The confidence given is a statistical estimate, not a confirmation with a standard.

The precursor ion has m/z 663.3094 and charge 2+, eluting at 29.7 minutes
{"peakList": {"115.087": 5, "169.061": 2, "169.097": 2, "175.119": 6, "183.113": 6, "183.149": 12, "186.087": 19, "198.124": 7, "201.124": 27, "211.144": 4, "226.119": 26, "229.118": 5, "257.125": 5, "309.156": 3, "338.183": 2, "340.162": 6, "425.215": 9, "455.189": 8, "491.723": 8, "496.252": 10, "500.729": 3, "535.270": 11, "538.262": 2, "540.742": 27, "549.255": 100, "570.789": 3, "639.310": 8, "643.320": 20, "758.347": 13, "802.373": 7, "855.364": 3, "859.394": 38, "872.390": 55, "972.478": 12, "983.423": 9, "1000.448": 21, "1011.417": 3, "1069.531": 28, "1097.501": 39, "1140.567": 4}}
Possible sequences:
1. EVPQNDFASYR (prob. 99%)
Calculated mass: 1324.6048 Da | Mass error: -0.4 ppm | Share of listed intensity explained: 70% | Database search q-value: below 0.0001 | Order taken from the database: E1-V2
Marked peaks:
- y1+, 175.119
- internal-PQ-CO, 198.124
- a2+, 201.124
- internal-PQ, 226.119
- b2+, 229.118
- y2+, 338.183
- internal-PQN, 340.162
- y3+, 425.215
- internal-PQND, 455.189
- y8-H2O++, 491.723
- y4+, 496.252
- y8++, 500.729
- y9-NH3++, 540.742
- y9++, 549.255
- y5+, 643.320
- y6+, 758.347
- y7-NH3+, 855.364
- y7+, 872.390
- y8-NH3+, 983.423
- y8+, 1000.448
- y9+, 1097.501
Looks chimeric with: ANAPIGYTAYER, 2+, precursor 663.33. Ions: b2+ 186.087, b3+ 257.125, y4+ 538.262, y5+ 639.310, y6+ 802.373, y7+ 859.394, y8+ 972.478, y9+ 1069.531, y10+ 1140.567

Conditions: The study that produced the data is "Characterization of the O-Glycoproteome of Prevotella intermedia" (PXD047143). Sampled organism(s): Prevotella intermedia ATCC 25611 = DSM 20706. Experimental condition: strain: ATCC 25611. Digested with trypsin. Acquisition instrument: Orbitrap Fusion Lumos.